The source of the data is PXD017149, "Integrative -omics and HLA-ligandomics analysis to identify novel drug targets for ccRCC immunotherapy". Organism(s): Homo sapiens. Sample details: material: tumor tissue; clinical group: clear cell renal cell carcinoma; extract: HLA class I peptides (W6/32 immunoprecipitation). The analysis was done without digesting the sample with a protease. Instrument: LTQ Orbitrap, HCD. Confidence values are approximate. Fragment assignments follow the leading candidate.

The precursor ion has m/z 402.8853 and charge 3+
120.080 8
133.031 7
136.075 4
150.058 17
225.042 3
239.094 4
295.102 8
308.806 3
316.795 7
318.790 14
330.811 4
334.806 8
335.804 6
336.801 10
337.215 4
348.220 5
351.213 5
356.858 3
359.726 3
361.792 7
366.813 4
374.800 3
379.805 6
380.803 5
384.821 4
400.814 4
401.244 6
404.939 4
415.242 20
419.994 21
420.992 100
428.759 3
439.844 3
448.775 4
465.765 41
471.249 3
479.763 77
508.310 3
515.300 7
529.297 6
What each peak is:
120.08,imm(F)
150.06,y1
351.21,b5++
415.24,b6++
471.25,b7-NH3++
479.76,b7++
529.30,b8++
Likeliest peptide: RRFQLQEVM (very strong)
Molecular formula: C52H87N17O14S
Calculated mass: 1205.6339 Da
Precursor error: +0.1 ppm
Share of listed intensity explained: 30%
Cleavages seen: 4 of 8
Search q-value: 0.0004
Protein match: Laminin subunit beta-3 (LAMB3, Q13751)
Species: Homo sapiens
Precursor neutral mass: 1205.634 Da